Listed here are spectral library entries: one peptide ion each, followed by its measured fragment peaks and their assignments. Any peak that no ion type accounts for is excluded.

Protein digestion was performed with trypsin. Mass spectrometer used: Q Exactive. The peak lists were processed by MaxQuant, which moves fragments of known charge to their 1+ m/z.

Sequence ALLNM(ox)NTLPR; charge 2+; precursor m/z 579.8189
[
157.133   100 a2;
175.118   21 y1;
185.128   79 b2;
228.133   9 internal LN;
255.144   9 y2-NH3;
262.084   11 internal NM(ox);
272.170   75 y2;
385.254   13 y3;
486.303   11 y4;
600.343   35 y5;
683.378   20 y6-CH4SO;
747.381   15 y6;
797.422   47 y7-CH4SO;
844.389   5 y7-NH3;
861.419   34 y7;
910.499   33 y8-CH4SO;
974.500   19 y8
]
ID confidence: 99%

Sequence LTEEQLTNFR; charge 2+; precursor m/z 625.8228
[
101.071   10 imm(Q);
102.055   23 imm(E);
120.080   24 imm(F);
175.118   24 y1;
187.143   57 a2;
197.127   71 b2-H2O;
203.101   25 internal TE-CO;
213.086   21 internal TE-H2O;
215.138   45 b2;
216.096   9 internal TN;
231.097   32 internal TE;
241.080   25 internal EE-H2O;
258.107   10 internal EQ;
259.091   14 internal EE;
322.185   18 y2;
326.169   25 b3-H2O;
360.139   9 internal TEE;
436.226   33 y3;
537.275   100 y4;
650.359   81 y5;
761.386   12 y6-NH3;
778.417   80 y6;
907.456   76 y7;
1036.500   76 y8;
1137.545   14 y9
]
ID confidence: 99%

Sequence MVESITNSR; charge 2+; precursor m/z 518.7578
[
102.055   4 imm(E);
104.053   29 imm(M);
173.127   3 internal SI-CO;
175.118   10 y1;
183.112   4 internal SI-H2O;
199.070   3 internal ES-H2O;
201.122   6 internal SI;
203.120   100 a2;
215.138   3 internal IT;
216.097   2 internal TN;
217.081   2 internal ES;
229.117   4 internal VE;
231.115   23 b2;
245.123   4 y2-NH3;
262.149   4 y2;
359.162   6 y3-NH3;
376.192   4 y3;
460.214   3 y4-NH3;
477.239   24 y4;
590.322   10 y5;
677.354   36 y6;
788.382   12 y7-H2O;
806.395   67 y7;
905.461   8 y8
]
ID confidence: 99%

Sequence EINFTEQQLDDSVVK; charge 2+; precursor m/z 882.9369
[
102.055   10 a1;
120.081   45 imm(F);
129.102   30 y1-H2O;
130.086   16 y1-NH3;
147.113   39 y1;
215.138   100 a2;
225.123   37 b2-H2O;
228.134   11 internal IN;
234.123   34 internal NF-CO;
243.133   27 b2;
246.180   29 y2;
249.122   7 internal FT;
262.118   29 internal NF;
339.165   76 b3-H2O;
357.175   37 b3;
359.154   9 internal TEQ;
432.280   22 y4;
476.252   7 internal INFT;
486.229   8 b4-H2O;
547.307   17 y5;
587.277   9 b5-H2O;
662.331   25 y6;
775.419   30 y7;
886.438   12 y8-NH3;
903.473   13 y8;
1031.536   8 y9;
1160.580   19 y10;
1261.628   18 y11
]
ID confidence: 99%

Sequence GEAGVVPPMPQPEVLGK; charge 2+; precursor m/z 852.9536
[
129.102   18 y1-H2O;
130.086   10 y1-NH3;
147.112   18 y1;
157.096   5 internal GV;
187.070   8 b2;
197.128   6 internal VP;
201.086   5 internal EA;
204.134   9 y2;
226.117   7 internal PQ;
228.133   11 internal AGV;
258.107   17 b3;
315.129   8 b4;
317.217   6 y3;
386.200   14 a5;
396.187   7 b5-H2O;
414.196   19 b5;
485.270   10 a6;
513.263   5 b6;
551.263   5 internal PPMPQ;
642.380   7 y6;
867.492   11 y8;
1095.575   6 y10;
1192.631   100 y11
]
ID confidence: 99%